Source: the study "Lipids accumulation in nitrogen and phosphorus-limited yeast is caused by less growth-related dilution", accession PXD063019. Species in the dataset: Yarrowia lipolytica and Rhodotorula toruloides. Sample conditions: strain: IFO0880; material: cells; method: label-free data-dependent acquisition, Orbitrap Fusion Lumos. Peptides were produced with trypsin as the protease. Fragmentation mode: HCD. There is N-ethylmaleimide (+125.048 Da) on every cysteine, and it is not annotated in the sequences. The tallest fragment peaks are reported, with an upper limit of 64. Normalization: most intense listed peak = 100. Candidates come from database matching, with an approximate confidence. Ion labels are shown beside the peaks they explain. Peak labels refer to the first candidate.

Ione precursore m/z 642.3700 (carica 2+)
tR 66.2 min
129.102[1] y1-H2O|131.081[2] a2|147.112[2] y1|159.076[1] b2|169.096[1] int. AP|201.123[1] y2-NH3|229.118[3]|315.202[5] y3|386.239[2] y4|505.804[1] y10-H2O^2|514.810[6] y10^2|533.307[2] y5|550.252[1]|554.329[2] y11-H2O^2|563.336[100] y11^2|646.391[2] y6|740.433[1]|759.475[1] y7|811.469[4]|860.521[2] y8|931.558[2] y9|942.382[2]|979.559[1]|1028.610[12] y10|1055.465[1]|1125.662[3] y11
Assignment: SAPPATLIFAPAK - 0.99
Modifications: none
Chemical formula: C61H98N14O16
Calculated monoisotopic mass: 1282.7285 Da
Explained intensity: 92%
Bonds covered: 10 of 12
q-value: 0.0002
Observed mass: 1282.725 Da
Residues whose order the peaks leave open: S1-A2, P11-A12